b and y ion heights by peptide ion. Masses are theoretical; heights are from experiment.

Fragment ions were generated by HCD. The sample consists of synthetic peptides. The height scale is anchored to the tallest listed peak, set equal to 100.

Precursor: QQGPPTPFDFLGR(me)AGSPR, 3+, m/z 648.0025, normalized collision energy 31
257.124 8 b2
314.146 3 b3
357.704 1 y7++
487.780 22 y9++
545.294 3 y10++
618.828 3 y11++
667.354 100 y12++
717.878 14 y13++
766.404 71 y14++
814.931 39 y15++
843.442 88 y16++
907.471 2 y17++
974.553 3 y9

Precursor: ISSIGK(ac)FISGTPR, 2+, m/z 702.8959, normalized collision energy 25
175.119 2 y1
201.123 13 b2
272.172 33 y2
288.155 12 b3
401.239 6 b4
430.241 45 y4
458.261 3 b5
474.269 1 y8++
488.279 3 b9++
502.780 6 y9++
517.273 59 y5
559.322 17 y10++
602.838 30 y11++
628.366 13 b6
630.357 39 y6
646.354 17 y12++
775.435 12 b7
777.425 64 y7
888.519 9 b8
947.531 23 y8
975.551 9 b9
1004.552 100 y9
1032.572 2 b10
1117.636 13 y10
1133.620 7 b11
1204.668 17 y11
1291.700 8 y12

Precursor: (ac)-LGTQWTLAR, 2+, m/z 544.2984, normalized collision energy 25
175.119 19 y1
213.123 13 b2
246.156 14 y2
314.171 28 b3
359.240 19 y3
387.716 15 y6++
438.240 9 y7++
442.230 7 b4
460.288 49 y4
466.751 9 y8++
628.309 8 b5
646.367 100 y5
774.426 49 y6
875.473 6 y7
932.495 31 y8

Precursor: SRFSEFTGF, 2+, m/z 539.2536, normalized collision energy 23
166.086 59 y1
223.108 90 y2
244.140 4 b2
324.155 26 y3
391.209 2 b3
428.203 10 b7++
456.714 11 b8++
471.224 7 y4
478.241 3 b4
607.283 17 b5
754.352 50 b6
834.367 2 y7
855.400 100 b7
912.421 73 b8